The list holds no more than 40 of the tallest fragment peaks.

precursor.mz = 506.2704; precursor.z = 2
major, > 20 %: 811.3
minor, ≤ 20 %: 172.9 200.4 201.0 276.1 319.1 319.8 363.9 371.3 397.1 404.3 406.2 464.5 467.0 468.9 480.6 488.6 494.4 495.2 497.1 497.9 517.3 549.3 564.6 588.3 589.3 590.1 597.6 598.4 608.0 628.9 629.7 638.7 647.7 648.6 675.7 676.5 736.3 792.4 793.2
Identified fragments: y2 +TR = 276.1, y3 +Q = 404.3, y4 +L = 517.3, y6 +YM = 811.3, y6^2 = 406.2, b2 +TV = 201.0, b4 +YM = 495.2, b6 +LQ = 736.3, precursor-H2O^2 = 497.1
Hits:
- TVYMLQTR [99%]
Mods: none; Elemental formula: C44H74N12O13S; Mass error: +4.3 ppm; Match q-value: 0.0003; Species: Akkermansia muciniphila; Observed mass: 1010.526 Da

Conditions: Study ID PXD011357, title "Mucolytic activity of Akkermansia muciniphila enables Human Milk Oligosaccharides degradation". The biological source of the sample is Akkermansia muciniphila ATCC BAA-835. The study asks whether Akkermansia muciniphila can grow on human milk and degrade human milk oligosaccharides using its mucin-degrading enzymes. Label-free proteomics compared cells grown in basal medium with purified mucin (15 h) against cells grown with 10% human milk (48 h), with 4 biological replicates each and each gel lane cut into three slices. The sample: strain: Muc T (ATCC BAA-835); material: cells; genotype: wild type; medium: basal medium with 0.5% purified mucin; time: 15 h. The peptides come from proteins digested with trypsin. Acquired on LTQ Orbitrap with CID. Fragment tolerance: 0.5 m/z.